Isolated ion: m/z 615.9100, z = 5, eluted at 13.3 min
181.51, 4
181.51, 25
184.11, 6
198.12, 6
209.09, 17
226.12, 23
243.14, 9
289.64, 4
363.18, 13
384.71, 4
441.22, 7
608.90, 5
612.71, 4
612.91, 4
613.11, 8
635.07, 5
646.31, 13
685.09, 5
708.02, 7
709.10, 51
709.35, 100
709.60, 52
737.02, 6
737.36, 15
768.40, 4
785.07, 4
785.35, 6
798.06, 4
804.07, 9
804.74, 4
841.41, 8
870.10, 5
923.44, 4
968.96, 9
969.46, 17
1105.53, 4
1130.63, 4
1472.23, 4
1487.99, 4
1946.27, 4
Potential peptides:
1) NKPGAAQTVSGKPAAKLEQETEDFHHER - probable
Mods: none; Precursor error: -1.1 ppm; Share of listed intensity explained: 27%; Backbone bonds with an ion: 10 of 27; Protein: Uncharacterized protein (CHLRE_02g108450v5, A8I3Q0); Neutral mass: 3074.514 Da; Residues the ladder does not order: N1-K2, P3-A5, A6-T8, G11-K12, P13-K16, L17-D23, H26-R28
Fragment matches: 226.12 (b2-NH3); 969.46 (y16²⁺ iso1); 363.18 (y5²⁺); 646.31 (y16³⁺); 968.96 (y16²⁺); 243.14 (b2); 441.22 (y3); 708.02 (y18³⁺); 785.35 (y12²⁺); 737.02 (y19³⁺); 870.10 (y23³⁺); 289.64 (y4²⁺); 768.40 (b8); 384.71 (b8²⁺); 1472.23 (y27-H2O²⁺)

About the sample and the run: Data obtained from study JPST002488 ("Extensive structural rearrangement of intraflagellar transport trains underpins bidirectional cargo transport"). The sample comes from Chlamydomonas reinhardtii. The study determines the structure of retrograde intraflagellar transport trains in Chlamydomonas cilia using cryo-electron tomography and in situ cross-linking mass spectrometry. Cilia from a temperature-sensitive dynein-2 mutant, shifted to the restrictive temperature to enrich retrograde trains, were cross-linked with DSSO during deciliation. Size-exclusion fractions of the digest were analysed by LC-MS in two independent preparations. Sample conditions: strain: CC-4422 (dhc1b-3, mt+); genotype: dhc1b-3 temperature-sensitive dynein-2 heavy chain mutant; material: cilia; treatment: 34 °C for 10 hours, in situ DSSO cross-linking; medium: Tris-acetate-phosphate (TAP); extract: DSSO cross-linked peptides, size exclusion chromatography fraction; fraction: SEC A3. The proteins underwent trypsin digestion. The data come from Orbitrap Eclipse.